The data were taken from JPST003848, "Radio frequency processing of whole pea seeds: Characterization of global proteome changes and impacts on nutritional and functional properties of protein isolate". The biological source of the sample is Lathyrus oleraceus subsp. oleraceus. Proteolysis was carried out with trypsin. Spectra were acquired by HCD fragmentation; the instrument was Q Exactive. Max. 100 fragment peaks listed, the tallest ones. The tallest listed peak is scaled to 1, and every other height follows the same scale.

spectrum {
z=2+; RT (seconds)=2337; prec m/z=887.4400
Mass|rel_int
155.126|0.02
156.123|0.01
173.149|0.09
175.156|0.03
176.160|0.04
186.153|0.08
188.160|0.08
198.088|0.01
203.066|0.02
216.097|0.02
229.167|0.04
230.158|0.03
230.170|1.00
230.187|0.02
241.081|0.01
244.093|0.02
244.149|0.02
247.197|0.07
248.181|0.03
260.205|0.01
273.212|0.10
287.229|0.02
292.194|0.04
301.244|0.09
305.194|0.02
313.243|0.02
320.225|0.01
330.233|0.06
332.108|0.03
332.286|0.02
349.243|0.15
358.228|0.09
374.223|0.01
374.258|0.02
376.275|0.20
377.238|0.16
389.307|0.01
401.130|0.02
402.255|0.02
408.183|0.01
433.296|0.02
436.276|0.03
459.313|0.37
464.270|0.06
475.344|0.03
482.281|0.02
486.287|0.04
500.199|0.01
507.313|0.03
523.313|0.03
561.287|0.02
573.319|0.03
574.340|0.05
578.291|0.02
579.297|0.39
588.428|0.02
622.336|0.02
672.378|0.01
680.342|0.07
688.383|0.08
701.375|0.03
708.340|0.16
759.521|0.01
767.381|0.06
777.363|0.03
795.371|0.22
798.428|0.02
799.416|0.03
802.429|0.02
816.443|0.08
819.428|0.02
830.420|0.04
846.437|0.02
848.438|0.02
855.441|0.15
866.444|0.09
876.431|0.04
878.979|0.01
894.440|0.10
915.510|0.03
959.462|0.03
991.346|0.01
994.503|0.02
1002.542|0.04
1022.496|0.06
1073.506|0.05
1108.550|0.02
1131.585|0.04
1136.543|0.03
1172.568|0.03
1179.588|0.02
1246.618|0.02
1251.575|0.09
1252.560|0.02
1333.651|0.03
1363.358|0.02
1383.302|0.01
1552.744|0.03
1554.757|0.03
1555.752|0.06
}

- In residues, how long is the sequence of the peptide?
  A total of 11 residues.

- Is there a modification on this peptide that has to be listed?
  Yes, report a TMT 6/10/11-plex tag on the N-terminus, oxidation on M10 and a TMT 6/10/11-plex tag on K11.

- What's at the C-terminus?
  K, lysine.

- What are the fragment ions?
  230.170 -> whole tag, 332.108 -> SDE internal, 349.243 -> a1, 376.275 -> y1, 377.238 -> b1, 436.276 -> a2, 459.313 -> y2-CH4SO, 464.270 -> b2, 523.313 -> y2, 561.287 -> b3-H2O, 574.340 -> y3-CH4SO, 579.297 -> b3, 680.342 -> a4, 688.383 -> y4-CH4SO, 708.340 -> b4, 767.381 -> a5, 777.363 -> b5-H2O, 795.371 -> b5, 816.443 -> y5-CH4SO, 855.441 -> precursor-CH4SO^2, 866.444 -> a6, 876.431 -> b6-H2O, 894.440 -> b6, 915.510 -> y6-CH4SO, 994.503 -> a7, 1002.542 -> y7-CH4SO, 1022.496 -> b7, 1108.550 -> a8, 1131.585 -> y8-CH4SO, 1136.543 -> b8, 1246.618 -> y9-CH4SO, 1251.575 -> b9, 1333.651 -> y10-CH4SO

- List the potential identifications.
  [TMT6plex]-FSDESVQNDM[Oxidation]K[TMT6plex]
Est. probability: 99%
Other possibilities: none in contention

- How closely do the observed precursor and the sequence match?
  Calc. m/z 887.4401, error -0.1 ppm.